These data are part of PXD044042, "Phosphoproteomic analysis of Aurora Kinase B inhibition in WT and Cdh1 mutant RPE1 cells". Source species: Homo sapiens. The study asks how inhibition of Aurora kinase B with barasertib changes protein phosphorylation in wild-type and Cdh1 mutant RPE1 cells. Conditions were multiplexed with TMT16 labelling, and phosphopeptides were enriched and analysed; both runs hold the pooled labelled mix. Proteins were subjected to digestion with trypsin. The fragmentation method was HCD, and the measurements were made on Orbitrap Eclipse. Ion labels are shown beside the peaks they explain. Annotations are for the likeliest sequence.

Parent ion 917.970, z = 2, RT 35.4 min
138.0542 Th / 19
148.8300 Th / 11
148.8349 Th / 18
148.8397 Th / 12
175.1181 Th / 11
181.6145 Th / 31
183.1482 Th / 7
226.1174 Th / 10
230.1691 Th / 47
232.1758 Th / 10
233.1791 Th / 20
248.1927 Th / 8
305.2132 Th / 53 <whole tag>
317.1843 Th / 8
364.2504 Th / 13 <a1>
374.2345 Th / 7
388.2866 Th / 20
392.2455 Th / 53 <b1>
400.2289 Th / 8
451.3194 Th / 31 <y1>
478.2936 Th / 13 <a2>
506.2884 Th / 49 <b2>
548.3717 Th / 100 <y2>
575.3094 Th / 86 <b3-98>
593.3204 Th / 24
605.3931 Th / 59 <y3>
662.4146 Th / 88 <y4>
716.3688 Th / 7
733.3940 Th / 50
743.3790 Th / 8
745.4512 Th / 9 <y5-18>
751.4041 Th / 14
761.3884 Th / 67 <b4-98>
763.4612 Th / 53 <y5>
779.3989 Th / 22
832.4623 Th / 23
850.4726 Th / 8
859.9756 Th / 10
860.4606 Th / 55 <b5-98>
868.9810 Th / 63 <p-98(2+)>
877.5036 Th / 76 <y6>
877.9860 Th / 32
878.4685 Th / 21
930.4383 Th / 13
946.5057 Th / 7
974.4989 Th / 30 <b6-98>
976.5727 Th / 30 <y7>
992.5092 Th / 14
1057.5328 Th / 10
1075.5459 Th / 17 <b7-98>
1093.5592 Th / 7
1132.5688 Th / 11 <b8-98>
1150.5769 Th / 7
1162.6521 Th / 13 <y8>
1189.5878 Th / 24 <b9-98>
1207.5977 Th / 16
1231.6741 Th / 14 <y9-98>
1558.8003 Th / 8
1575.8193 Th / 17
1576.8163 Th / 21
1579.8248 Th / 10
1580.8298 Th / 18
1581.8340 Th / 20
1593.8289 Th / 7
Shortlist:
1. [TMTpro]-SNS[Phospho]WVNTGGPK[TMTpro] (99%)
Monoisotopic mass: 1833.9272 Da
Bonds covered: 10 of 10
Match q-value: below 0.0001
From protein: Dedicator of cytokinesis protein 7 (DOCK7, Q96N67)
Location: 927-937
Taxon: Homo sapiens